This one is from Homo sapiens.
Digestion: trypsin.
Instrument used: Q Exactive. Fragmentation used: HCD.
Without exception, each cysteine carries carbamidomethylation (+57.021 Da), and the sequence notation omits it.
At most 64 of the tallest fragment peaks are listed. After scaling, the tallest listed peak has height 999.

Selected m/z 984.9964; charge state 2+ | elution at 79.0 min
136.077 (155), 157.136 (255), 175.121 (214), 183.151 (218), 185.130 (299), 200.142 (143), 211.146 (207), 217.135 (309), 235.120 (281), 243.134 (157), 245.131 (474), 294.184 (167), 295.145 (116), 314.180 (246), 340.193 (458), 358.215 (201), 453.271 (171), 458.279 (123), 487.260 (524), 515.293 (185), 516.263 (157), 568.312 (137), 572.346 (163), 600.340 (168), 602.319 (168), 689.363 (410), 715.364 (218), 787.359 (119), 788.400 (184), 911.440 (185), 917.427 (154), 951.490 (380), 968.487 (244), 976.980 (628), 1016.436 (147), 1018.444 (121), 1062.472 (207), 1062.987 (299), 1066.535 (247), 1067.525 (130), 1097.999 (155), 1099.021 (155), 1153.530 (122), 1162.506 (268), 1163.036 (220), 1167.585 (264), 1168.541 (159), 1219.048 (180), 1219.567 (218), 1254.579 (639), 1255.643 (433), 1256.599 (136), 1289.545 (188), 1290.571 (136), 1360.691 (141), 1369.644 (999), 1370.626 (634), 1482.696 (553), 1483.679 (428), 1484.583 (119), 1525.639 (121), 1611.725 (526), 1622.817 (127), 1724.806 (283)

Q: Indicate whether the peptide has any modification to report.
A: No modification to report.

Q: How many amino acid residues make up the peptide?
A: 18 residues in total.

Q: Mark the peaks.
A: {"y1 +R": 175.121, "y4 +PSV": 458.279, "y5 +G": 515.293, "y6 +S": 602.319, "y7 +S": 689.363, "y9 +YV": 951.490, "y10 +D": 1066.535, "y11 +T": 1167.585, "y12 +S": 1254.579, "y13 +D": 1369.644, "y14 +I": 1482.696, "y15 +E": 1611.725, "y16 +I": 1724.806, "y17++ +P": 911.440, "b2 +FP": 245.131, "b3 +I": 358.215, "b4 +E": 487.260, "b5 +I": 600.340, "b6 +D": 715.364, "a2": 217.135, "a5": 572.346, "int. PI-CO": 183.151, "int. PI": 211.146, "int. IE": 243.134, "int. PIEI": 453.271, "immonium Y": 136.077}

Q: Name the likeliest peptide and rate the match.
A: FPIEIDSTDYVSSGPSVR, probability 99%